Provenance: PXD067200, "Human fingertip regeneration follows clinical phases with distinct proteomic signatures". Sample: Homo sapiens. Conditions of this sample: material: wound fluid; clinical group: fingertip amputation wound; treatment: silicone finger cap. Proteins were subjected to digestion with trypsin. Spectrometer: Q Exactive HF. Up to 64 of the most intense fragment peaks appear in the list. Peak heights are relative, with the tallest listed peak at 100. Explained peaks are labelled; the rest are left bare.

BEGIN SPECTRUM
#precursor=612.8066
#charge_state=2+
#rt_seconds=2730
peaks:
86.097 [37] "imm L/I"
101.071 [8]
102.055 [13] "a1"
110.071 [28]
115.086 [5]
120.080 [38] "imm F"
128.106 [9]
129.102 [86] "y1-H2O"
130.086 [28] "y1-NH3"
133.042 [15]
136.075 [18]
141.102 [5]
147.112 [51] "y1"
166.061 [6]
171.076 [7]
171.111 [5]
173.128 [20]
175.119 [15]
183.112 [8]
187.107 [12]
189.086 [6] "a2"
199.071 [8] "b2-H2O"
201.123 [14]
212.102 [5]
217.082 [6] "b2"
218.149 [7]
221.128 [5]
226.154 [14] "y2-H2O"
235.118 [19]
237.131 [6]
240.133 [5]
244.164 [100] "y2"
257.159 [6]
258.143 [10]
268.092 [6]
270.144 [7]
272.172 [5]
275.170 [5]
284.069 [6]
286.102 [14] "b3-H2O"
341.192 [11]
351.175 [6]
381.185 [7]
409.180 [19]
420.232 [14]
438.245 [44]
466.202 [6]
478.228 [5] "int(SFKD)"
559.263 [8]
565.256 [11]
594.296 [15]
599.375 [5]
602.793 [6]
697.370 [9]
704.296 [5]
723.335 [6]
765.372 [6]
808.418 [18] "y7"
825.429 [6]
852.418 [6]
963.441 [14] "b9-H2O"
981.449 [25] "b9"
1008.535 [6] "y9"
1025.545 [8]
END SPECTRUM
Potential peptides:
1. [Acetyl]-SSSISSFKDPK - 35%